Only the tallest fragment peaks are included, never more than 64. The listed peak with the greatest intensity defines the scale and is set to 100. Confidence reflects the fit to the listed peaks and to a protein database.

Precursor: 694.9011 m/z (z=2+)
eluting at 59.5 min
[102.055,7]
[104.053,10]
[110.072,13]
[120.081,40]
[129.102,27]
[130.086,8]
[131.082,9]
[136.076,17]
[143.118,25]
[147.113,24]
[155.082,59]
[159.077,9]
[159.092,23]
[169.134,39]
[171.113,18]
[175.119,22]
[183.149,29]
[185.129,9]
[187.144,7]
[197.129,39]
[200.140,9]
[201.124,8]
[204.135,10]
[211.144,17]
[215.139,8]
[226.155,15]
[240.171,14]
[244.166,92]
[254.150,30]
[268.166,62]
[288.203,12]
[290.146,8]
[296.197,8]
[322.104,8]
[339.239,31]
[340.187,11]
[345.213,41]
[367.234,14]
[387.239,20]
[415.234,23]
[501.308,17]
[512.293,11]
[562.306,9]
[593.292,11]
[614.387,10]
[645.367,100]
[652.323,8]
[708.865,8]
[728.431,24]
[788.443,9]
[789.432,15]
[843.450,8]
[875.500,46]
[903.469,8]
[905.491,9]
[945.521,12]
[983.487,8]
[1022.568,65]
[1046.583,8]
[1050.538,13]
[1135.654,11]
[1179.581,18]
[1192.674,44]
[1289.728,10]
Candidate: VPGLFFNLGVTPK (99%)
Molecular formula: C68H105N15O16; Error: +0.9 ppm; Explained intensity: 70%; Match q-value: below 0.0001; Source protein: Amidohydrolase (abgB, Q0KBN3); Residues: 401-413; Precursor neutral mass: 1387.788 Da; Residues the ladder does not order: none
Peak labels:
- 120.08: immonium F
- 129.10: y1-H2O+
- 130.09: y1-NH3+
- 143.12: int(GL-CO)
- 147.11: y1+
- 155.08: int(PG)
- 169.13: a2+
- 171.11: int(GL)
- 197.13: b2+
- 201.12: int(VT)
- 226.16: a3+
- 244.17: y2+
- 254.15: b3+
- 268.17: int(PGL)
- 339.24: a4+
- 345.21: y3+
- 367.23: b4+
- 415.23: int(PGLF)
- 501.31: y5+
- 562.31: int(PGLFF)
- 614.39: y6+
- 645.37: y12++
- 728.43: y7+
- 875.50: y8+
- 945.52: b9+
- 1022.57: y9+
- 1135.65: y10+
- 1192.67: y11+
- 1289.73: y12+

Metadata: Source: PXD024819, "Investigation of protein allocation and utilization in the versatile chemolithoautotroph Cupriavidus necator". The sample analysed here came from Cupriavidus necator H16. The sample: strain: H16 (DSM 428); genome: GCA_000009285.2; material: whole cells; setting: chemostat steady state; medium: minimal medium, ammonium limitation (fructose carbon source); dilution rate: 0.25 per hour. The protease here was trypsin. Fragmentation: HCD; instrument: Q Exactive HF.